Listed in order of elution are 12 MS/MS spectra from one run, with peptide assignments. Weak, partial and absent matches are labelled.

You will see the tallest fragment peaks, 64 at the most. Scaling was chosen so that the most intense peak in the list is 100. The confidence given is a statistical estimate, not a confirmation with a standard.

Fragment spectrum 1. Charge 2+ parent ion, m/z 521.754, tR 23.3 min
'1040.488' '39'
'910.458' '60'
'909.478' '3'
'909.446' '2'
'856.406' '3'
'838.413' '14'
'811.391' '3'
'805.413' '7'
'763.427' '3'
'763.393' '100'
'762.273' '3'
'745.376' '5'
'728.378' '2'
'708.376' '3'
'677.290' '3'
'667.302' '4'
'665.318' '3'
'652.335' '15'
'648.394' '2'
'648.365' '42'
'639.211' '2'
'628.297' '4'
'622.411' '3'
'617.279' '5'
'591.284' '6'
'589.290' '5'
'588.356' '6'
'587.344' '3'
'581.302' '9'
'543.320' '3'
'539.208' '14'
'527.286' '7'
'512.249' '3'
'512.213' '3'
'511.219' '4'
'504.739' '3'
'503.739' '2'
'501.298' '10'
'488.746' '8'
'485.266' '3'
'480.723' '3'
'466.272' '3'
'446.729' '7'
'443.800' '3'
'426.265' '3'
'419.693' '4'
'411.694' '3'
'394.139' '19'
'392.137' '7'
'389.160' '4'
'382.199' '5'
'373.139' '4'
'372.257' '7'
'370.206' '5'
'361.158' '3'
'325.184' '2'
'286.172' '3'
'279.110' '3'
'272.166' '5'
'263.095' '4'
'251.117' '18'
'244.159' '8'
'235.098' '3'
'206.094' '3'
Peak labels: y3 +KPK at 372.26; y4 +E at 501.30; y5 +F at 648.37; y6 +D at 763.39; y6(2+) at 382.20; y7 +F at 910.46; b2 +MF at 279.11; b3 +D at 394.14; y6-18 at 745.38; y7-18(2+) at 446.73; a2 at 251.12; precursor-18(2+) at 512.25; internal FDFE at 539.21
Best hit: MFDFEKPK selected as M+1
Assignment confidence: confident, 99%
Molecular formula: C49H72N10O13S

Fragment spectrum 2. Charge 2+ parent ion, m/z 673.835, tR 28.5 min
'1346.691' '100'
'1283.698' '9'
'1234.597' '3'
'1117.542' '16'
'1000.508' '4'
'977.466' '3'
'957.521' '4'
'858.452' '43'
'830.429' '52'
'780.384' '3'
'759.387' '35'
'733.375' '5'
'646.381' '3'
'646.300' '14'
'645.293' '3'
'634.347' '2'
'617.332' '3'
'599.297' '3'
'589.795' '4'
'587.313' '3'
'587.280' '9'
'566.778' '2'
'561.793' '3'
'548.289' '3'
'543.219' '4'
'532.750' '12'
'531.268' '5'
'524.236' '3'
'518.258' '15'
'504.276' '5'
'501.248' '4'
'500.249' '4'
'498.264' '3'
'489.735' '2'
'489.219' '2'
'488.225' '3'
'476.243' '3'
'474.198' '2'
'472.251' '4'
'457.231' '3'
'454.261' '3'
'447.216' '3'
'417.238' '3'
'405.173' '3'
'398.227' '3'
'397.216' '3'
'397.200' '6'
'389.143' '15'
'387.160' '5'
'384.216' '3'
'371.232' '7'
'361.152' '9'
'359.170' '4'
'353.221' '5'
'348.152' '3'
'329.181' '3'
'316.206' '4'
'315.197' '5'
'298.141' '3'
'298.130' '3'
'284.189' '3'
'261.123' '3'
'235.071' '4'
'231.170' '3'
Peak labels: y3 +PAK at 315.20; y5 +SE at 531.27; y6 +D at 646.30; y7 +I at 759.39; y8 +V at 858.45; y9 +V at 957.52; y10 +C[Carbamidomethyl] at 1117.54; b3 +IDC[Carbamidomethyl] at 389.14; b4 +V at 488.23; b5 +V at 587.28; a3 at 361.15; internal C[Carbamidomethyl]VV at 359.17; internal DC[Carbamidomethyl]VV at 474.20
Best hit: IDC[Carbamidomethyl]VVIDSEPAK selected as M+1
Assignment confidence: confident, 99%
Molecular formula: C57H96N14O21S

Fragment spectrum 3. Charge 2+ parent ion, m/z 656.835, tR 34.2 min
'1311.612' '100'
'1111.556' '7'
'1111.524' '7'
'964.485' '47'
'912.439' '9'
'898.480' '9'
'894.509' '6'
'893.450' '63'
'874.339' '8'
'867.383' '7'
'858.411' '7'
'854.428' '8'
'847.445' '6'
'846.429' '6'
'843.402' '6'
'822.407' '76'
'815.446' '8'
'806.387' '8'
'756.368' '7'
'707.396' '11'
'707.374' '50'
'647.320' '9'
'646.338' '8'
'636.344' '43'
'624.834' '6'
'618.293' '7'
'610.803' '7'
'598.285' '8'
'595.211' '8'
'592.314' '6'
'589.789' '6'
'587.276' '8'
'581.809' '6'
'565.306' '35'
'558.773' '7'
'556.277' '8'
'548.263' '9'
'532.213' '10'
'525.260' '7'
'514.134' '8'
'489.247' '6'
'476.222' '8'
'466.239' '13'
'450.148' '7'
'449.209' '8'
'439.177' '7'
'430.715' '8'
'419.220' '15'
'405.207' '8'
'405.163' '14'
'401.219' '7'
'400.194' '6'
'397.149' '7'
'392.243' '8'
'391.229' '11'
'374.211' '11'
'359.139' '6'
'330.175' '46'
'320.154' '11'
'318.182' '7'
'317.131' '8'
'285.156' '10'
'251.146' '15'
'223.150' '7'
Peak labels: y3 +YQR at 466.24; y4 +V at 565.31; y5 +A at 636.34; y6 +A at 707.37; y7 +D at 822.41; y8 +A at 893.45; y9 +A at 964.49; y10 +F at 1111.56; y10(2+) at 556.28; b9 at 846.43; y3-17 at 449.21; y11-17(2+) at 598.29; b3-18 at 330.18; b4-18 at 401.22; b6-18 at 587.28; precursor-18(2+) at 647.32
Best hit: VTFAADAAVYQR selected as M+1
Assignment confidence: confident, 99%
Molecular formula: C59H90N16O18

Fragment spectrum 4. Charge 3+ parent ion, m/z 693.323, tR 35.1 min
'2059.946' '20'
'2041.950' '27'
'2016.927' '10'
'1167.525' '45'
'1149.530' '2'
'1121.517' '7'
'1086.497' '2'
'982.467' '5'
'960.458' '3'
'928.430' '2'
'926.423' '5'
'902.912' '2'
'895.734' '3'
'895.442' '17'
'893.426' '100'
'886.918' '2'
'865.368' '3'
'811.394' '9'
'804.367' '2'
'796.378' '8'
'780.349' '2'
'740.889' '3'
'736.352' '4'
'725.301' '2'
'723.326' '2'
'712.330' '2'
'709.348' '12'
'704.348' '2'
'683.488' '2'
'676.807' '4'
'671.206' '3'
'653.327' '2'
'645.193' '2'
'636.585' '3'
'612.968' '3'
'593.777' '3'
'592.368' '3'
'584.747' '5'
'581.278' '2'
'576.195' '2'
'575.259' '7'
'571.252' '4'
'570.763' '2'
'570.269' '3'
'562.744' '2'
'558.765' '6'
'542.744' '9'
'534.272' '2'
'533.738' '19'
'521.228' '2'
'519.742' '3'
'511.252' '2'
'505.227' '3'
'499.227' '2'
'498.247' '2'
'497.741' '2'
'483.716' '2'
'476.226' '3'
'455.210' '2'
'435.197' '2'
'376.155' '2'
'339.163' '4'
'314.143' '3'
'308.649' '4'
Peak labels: y7 at 709.35; y8 +S at 796.38; y9 +P at 893.43; y10(2+) +T at 497.74; y17(2+) at 886.92; y18(2+) +F at 960.46; b6 at 712.33; b7 +V at 811.39; b8 +D at 926.42; b10(2+) +GT at 542.74; b8-17(2+) at 455.21; b9-17(2+) at 483.72; b10-18(2+) at 533.74; b11-18 at 1167.53; b13-17(2+) at 676.81; y10(2+)+i at 498.25
Best hit: SAFKDYVDGTTPSGAAAYEK
Assignment confidence: probable, 90%
Molecular formula: C92H136N22O33
Termini: one end was not made by the enzyme

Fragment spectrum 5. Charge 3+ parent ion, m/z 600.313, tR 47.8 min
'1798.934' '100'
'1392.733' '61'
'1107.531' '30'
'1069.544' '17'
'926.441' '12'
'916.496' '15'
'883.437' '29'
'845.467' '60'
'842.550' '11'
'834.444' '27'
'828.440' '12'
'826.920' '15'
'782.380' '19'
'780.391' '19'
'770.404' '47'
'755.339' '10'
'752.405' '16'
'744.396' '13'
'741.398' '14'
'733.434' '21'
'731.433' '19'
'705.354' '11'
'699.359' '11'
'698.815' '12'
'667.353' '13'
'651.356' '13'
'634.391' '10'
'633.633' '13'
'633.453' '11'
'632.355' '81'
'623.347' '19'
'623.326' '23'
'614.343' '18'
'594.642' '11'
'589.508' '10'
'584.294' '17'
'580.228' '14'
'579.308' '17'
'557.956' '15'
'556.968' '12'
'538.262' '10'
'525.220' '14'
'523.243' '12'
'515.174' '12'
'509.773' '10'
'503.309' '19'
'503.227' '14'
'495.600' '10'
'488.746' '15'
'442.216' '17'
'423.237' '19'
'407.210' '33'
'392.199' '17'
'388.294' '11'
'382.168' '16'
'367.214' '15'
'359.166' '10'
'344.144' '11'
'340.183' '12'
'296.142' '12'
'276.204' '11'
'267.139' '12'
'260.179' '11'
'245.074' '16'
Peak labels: none
Best hit: unknown

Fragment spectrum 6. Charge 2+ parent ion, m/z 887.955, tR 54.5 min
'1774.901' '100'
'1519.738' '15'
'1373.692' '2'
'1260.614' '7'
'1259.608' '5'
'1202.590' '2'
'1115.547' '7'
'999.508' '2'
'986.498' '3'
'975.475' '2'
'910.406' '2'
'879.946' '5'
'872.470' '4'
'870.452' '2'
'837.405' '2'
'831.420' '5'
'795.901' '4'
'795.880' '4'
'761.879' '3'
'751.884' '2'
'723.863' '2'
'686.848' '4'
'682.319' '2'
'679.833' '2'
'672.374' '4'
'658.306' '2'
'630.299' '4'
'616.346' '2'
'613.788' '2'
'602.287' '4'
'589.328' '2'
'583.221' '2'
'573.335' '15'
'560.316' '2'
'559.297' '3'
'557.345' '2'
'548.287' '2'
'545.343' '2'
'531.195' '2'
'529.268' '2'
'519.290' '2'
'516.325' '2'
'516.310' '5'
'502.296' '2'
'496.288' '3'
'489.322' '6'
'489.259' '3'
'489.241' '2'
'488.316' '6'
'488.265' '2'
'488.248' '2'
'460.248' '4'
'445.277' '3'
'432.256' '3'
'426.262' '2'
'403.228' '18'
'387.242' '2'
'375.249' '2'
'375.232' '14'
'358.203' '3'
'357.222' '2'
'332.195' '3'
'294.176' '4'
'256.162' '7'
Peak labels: y2 +FK at 294.18; y3 +H[Carbamidomethyl] at 488.27; y4 +A at 559.30; y5 +L at 672.37; y8 +DAQ at 986.50; y9 +E at 1115.55; y10 +S at 1202.59; y11 +G at 1259.61; y11(2+) at 630.30; y12(2+) +L at 686.85; y13 +F at 1519.74; y14(2+) +A at 795.90; y15(2+) +A at 831.42; b3 +LAA at 256.16; b4 +F at 403.23; b5 +L at 516.33; b6 +G at 573.34; b10 at 975.48; a6 at 545.34; precursor at 1774.90; internal AFL at 332.20; y11+i at 1260.61
Best hit: LAAFLGSEDAQLAH[Carbamidomethyl]FK
Assignment confidence: probable, 90%
Molecular formula: C81H123N21O24

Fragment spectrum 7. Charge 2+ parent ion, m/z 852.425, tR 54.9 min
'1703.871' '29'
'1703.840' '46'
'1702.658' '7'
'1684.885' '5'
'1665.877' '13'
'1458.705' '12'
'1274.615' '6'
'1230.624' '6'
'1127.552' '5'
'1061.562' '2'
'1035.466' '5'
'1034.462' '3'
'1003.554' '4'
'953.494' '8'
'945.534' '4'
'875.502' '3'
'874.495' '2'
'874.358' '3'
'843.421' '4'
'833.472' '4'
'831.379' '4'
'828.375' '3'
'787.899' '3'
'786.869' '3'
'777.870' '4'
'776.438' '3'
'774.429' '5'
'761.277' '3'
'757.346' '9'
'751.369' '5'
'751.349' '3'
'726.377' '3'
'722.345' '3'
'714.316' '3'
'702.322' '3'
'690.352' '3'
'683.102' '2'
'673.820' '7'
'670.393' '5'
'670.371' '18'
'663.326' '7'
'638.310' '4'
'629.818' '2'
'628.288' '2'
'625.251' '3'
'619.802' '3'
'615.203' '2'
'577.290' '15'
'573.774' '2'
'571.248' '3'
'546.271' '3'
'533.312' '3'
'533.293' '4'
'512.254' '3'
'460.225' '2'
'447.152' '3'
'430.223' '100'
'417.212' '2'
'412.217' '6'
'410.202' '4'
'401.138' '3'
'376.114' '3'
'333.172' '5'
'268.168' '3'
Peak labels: y4 at 333.17; y5 +P at 430.22; y6 +F at 577.29; y8 +SS at 751.37; y11 +PDA at 1034.46; y16(2+) at 787.90; b6 at 670.37; b9 +PDA at 953.49; b11 +SS at 1127.55; b12 +F at 1274.62; b14 +PS at 1458.71; b16(2+) +GG at 786.87; y5-18 at 412.22; y15-18(2+) at 722.35; b10-17(2+) at 512.25; b16-18(2+) at 777.87; precursor-18(2+) at 843.42; precursor at 1703.84
Best hit: ELIKGEPDASSFPSGGL
Assignment confidence: confident, 99%
Molecular formula: C75H118N18O27
Termini: one end was not made by the enzyme

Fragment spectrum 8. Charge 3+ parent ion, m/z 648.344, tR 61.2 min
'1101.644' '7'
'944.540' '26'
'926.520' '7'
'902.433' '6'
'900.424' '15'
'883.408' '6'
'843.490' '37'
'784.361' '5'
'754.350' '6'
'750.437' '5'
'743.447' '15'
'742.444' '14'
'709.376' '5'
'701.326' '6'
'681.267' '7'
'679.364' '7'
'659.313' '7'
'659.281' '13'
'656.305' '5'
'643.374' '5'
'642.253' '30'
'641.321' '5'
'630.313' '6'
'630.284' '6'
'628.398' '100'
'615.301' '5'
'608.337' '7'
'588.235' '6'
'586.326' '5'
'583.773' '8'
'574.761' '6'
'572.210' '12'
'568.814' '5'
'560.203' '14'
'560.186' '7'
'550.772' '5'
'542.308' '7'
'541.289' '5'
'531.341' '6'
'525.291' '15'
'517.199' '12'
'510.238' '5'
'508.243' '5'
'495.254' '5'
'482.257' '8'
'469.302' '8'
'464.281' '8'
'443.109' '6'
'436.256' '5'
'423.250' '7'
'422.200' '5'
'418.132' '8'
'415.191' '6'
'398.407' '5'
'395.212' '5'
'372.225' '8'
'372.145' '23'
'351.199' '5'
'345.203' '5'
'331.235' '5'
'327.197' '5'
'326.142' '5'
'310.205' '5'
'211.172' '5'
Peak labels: y3 +IAK at 331.24; y5 +SL at 531.34; y6 +P at 628.40; y7 +N at 742.44; y8 +T at 843.49; y9 +T at 944.54; b9 at 900.42; y9-18 at 926.52; y11-17(2+) at 542.31; b9-17 at 883.41
Best hit: ANDLGVIC[Carbamidomethyl]GVTTNPSLIAK
Assignment confidence: probable, 90%
Molecular formula: C83H143N23O28S
Termini: one end was not made by the enzyme

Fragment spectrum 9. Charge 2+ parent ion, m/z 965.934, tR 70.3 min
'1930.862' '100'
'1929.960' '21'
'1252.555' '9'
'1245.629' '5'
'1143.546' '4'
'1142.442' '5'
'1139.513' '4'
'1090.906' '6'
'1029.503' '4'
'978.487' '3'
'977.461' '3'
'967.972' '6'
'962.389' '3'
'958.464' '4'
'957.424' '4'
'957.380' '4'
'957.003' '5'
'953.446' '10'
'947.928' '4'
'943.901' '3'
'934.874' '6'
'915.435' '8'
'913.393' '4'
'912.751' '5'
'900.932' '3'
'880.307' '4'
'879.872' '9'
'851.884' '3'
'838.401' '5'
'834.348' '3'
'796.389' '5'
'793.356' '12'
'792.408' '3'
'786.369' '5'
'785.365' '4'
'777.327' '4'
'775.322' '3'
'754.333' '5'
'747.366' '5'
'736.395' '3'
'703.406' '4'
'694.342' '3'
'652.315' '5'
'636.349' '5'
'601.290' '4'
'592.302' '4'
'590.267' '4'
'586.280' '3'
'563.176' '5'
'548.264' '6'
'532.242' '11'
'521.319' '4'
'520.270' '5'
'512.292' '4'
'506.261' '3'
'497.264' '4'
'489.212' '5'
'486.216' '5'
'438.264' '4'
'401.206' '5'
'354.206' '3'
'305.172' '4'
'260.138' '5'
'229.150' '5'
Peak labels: y6 at 592.30; y8 +VT at 792.41; y11 +NWC[Carbamidomethyl] at 1252.56; b4 at 401.21; b5 +F at 548.26; b7 +MN at 793.36; b8-17 at 962.39; precursor-17(2+) at 957.42; precursor at 1930.86
Best hit: ATLDFMNWC[Carbamidomethyl]VTSEAGTK
Assignment confidence: possible, 60%

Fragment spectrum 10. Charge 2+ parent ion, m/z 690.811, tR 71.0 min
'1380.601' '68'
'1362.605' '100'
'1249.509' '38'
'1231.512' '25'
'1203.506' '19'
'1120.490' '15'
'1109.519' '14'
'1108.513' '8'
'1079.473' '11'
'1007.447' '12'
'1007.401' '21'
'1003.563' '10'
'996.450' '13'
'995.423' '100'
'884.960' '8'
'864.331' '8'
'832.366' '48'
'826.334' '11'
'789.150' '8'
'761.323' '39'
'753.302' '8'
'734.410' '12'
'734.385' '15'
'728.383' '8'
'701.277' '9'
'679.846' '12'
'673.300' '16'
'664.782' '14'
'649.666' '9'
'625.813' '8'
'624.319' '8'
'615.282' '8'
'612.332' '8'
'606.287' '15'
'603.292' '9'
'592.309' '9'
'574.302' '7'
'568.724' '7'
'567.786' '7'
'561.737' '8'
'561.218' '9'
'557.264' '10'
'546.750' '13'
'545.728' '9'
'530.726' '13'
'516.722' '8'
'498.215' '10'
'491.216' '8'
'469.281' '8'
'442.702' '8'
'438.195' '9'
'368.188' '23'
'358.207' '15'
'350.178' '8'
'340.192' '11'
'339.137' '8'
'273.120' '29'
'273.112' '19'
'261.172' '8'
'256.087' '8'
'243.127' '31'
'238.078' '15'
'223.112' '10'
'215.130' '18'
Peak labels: y5 at 624.32; y6 +D[Cation:Na] at 761.32; y7 +A at 832.37; y8 +Y at 995.42; y9 +L at 1108.51; b3 +GNT at 273.12; b9 at 1007.40; b10 +L at 1120.49; b11 +E at 1249.51; b3-17 at 256.09; b4-18 at 368.19; b8-18 at 826.33; b11-18 at 1231.51
Best hit: GNTLYADSYLEI + a sodium ion in place of a proton (+21.982 Da) (site open)
Assignment confidence: probable, 90%

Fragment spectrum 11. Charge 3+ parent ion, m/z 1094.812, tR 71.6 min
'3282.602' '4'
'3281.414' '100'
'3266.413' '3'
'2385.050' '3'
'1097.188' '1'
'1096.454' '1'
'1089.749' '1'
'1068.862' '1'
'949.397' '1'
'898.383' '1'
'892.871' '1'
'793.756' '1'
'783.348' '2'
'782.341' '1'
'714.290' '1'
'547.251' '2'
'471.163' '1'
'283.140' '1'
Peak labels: y9(2+) at 547.25; y14(2+) at 782.34; b3 +YFC[Carbamidomethyl] at 471.16; b7 at 898.38; a2 at 283.14; precursor at 3281.41
Best hit: YFC[Carbamidomethyl]LENAPQFLDGYPNDGSC[Carbamidomethyl]MVDPDTKK selected as M+1
Assignment confidence: possible, 55%

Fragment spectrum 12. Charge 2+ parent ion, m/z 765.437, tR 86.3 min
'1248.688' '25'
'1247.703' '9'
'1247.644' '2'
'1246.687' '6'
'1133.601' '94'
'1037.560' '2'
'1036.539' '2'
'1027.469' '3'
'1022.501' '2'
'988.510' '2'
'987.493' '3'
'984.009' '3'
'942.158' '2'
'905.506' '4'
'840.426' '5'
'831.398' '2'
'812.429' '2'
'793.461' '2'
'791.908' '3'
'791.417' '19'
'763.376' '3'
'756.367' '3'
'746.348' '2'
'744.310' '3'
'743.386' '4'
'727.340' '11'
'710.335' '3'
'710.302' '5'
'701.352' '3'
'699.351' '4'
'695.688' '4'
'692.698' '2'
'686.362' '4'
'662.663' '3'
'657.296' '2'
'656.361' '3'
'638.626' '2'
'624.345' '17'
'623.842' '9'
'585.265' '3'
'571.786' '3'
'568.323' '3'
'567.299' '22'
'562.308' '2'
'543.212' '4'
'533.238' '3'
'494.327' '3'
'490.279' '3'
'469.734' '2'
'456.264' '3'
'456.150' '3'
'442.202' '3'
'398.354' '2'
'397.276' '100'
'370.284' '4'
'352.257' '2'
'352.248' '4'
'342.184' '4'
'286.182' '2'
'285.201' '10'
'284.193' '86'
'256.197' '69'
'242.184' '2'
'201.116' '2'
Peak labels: y8 at 905.51; y9 +M at 1036.54; y10 +P at 1133.60; y10(2+) at 567.30; y11 +I at 1246.69; y11(2+) at 623.84; b2 +[Carbamidomethyl]-IL at 284.19; b3 +I at 397.28; b4 +P at 494.33; y2-18 at 242.18; a2 at 256.20; internal PMINE at 585.27
Best hit: [Carbamidomethyl]-ILIPMINEAAFIK
Assignment confidence: possible, 40%

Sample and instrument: Cleavage enzyme: trypsin.